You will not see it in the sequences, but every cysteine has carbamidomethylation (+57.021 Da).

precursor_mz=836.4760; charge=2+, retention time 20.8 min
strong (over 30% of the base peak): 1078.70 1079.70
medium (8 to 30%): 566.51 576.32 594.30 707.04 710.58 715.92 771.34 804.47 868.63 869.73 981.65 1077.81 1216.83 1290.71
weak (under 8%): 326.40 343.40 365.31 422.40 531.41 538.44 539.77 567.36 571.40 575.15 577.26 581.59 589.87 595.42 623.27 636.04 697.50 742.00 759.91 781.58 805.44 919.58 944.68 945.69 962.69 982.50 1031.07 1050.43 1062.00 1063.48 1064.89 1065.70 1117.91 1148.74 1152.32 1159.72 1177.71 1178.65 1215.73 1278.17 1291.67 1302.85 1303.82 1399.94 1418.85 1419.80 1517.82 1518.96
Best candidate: LQQSHPLSASQIQVK(+8.01) [0.99]
Explained intensity: 68%
Protein match: Spectrin alpha chain, non-erythrocytic 1 (Sptan1, P16546)
Residues the ladder does not order: L1-Q2, S10-Q11
Fragment assignments:
mz,ion
365.31,y_3-NH3+
566.51,a_5+
576.32,b_5-H2O+
594.30,b_5+
595.42,b_5+ iso1
707.04,y_13-H2O++
710.58,y_6+
715.92,y_13++
781.58,y_7+
804.47,b_7+
805.44,b_7+ iso1
868.63,y_8+
944.68,b_9-H2O+
962.69,b_9+
981.65,y_9+
982.50,y_9+ iso1
1078.70,y_10+
1079.70,y_10+ iso1
1159.72,b_11-H2O+
1177.71,b_11+
1178.65,b_11+ iso1
1215.73,y_11+
1290.71,b_12+
1291.67,b_12+ iso1
1302.85,y_12+
1303.82,y_12+ iso1
1418.85,b_13+
1419.80,b_13+ iso1
1517.82,b_14+
1518.96,b_14+ iso1

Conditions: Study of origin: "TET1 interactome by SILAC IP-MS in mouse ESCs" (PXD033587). Sampled organism(s): Mus musculus. Sample conditions: material: embryonic stem cells; silac mix: empty vector IP (light) vs Tet1 FLAG IP (heavy). Protease: trypsin. Acquisition details: instrument LTQ Orbitrap Velos, fragmentation CID. Low-resolution MS/MS; allow 0.5 m/z on fragment masses.